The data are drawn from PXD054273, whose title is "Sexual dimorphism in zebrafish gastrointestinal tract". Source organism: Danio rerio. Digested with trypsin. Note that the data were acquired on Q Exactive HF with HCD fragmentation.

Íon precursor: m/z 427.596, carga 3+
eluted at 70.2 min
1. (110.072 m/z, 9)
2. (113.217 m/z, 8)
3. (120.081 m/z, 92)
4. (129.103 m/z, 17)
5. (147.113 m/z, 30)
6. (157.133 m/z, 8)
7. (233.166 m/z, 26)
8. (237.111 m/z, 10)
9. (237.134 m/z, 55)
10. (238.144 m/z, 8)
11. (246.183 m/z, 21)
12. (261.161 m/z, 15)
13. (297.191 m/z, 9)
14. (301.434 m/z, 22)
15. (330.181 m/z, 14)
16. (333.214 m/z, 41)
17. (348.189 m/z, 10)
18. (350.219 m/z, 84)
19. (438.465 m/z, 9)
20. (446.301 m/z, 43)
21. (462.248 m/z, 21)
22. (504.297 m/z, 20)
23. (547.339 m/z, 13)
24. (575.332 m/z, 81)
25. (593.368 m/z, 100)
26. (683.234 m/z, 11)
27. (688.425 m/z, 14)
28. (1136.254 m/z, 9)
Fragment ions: 593.37 y5, 120.08 immonium F, 350.22 b3, 575.33 b6, 237.13 b2, 446.30 y4, 333.21 y3, 147.11 y1, 233.17 int IF-CO, 246.18 y2, 504.30 b5, 129.10 y1-H2O, 261.16 int IF, 688.43 b7, 547.34 a6, 297.19 y5 2+, 110.07 immonium H
First choice: VHIPGAIFLSVK
Estimated confidence: secure, 99%
Mods: none; Elemental formula: C62H101N15O14; Calculated mass: 1279.7652 Da; Share of listed intensity explained: 84%; Cleavages seen: 9 of 11; Protein: Zinc finger ZZ-type and EF-hand domain-containing protein 1 isoform X1 (zzef1, A0A8M9P8V5); Residues whose order the peaks leave open: V1-H2, P4-G5